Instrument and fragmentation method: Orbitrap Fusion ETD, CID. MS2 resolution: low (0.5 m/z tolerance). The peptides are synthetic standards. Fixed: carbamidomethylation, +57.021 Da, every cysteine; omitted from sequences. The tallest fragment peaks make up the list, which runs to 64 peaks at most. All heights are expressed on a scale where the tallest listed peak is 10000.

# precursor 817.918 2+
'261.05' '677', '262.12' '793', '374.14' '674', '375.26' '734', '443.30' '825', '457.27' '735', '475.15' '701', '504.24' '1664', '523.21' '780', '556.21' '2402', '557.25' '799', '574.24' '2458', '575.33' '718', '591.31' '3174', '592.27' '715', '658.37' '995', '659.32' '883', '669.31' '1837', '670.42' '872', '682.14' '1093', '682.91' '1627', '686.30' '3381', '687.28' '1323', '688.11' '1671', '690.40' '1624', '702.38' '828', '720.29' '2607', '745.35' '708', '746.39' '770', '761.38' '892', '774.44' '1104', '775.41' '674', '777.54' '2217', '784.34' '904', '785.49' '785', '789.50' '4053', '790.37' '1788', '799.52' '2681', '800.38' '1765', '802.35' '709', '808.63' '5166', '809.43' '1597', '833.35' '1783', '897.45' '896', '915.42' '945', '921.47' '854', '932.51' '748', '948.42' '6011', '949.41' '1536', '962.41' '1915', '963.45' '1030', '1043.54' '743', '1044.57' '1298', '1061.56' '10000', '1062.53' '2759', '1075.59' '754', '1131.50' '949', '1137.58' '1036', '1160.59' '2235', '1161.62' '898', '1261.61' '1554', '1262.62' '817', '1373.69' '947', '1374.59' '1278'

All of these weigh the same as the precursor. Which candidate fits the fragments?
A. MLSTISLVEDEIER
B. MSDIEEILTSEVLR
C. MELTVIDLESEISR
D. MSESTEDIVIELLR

MELTVIDLESEISR, labeled C. Number of matched b and y ions: 2 for A, 0 for B, 22 for C and 0 for D.

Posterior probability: 99%
Fragment annotation: y2+ 262.12, y3+ 375.26, y4+ 504.24, y5+ 591.31, y6+ 720.29, y7+ 833.35, y8+ 948.42, y9+ 1061.56, y10+ 1160.59, y11+ 1261.61, y12+ 1374.59, y12++ 688.11, b2+ 261.05, b3+ 374.14, b4+ 475.15, b5+ 574.24, b7+ 802.35, b8+ 915.42, b9+ 1044.57, b10+ 1131.50, b12+ 1373.69, y6-H2O+ 702.38, y9-H2O+ 1043.54, b4-H2O+ 457.27, b5-H2O+ 556.21, b6-H2O+ 669.31, b7-H2O+ 784.34, b8-H2O+ 897.45, prec-H2O++ 808.63, b5+ isotope 575.33, y5+ isotope 592.27, b6-H2O+ isotope 670.42, y8+ isotope 949.41, y9+ isotope 1062.53, y10+ isotope 1161.62, y11+ isotope 1262.62